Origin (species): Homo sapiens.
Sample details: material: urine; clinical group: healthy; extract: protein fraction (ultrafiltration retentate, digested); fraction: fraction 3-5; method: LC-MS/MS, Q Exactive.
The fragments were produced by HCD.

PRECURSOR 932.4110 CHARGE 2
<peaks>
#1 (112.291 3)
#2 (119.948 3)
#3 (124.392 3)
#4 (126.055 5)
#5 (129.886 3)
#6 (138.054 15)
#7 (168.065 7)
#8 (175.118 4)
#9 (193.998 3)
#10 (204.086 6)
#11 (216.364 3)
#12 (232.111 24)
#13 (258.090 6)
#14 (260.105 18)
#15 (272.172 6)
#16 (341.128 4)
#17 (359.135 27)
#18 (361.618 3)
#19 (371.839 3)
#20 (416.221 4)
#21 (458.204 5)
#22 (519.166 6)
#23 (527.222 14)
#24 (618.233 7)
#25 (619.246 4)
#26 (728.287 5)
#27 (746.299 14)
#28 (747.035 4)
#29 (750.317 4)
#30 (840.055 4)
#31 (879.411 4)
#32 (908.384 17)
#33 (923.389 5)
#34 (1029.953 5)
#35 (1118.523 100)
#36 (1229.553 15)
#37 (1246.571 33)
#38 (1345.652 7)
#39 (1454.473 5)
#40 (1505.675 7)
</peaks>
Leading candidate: C[Carbamidomethyl]PTC[Carbamidomethyl]VQPLGTC[Carbamidomethyl]SSGSPR
ID confidence: almost certain
Monoisotopic mass: 1862.8073 Da
Error: +0.1 ppm
Matched intensity: 77%
Backbone bonds with an ion: 10 of 16
Protein: CD177 antigen (CD177, Q8N6Q3)
Precursor neutral mass: 1862.807 Da
Residues whose order the peaks leave open: C1-P2, P7-L8, G9-T10, C11-S13, G14-S15
Annotation: 175.12 y1 | 232.11 internal C[Carbamidomethyl]V-CO | 258.09 b2 | 260.11 internal C[Carbamidomethyl]V | 272.17 y2 | 341.13 b3-H2O | 359.14 b3 | 416.22 y4 | 458.20 internal PTC[Carbamidomethyl]V | 519.17 b4 | 618.23 b5 | 728.29 b6-H2O | 746.30 b6 | 750.32 y7 | 908.38 y9 | 923.39 p-H2O^2 | 1118.52 y11 | 1229.55 y12-NH3 | 1246.57 y12 | 1345.65 y13 | 1505.68 y14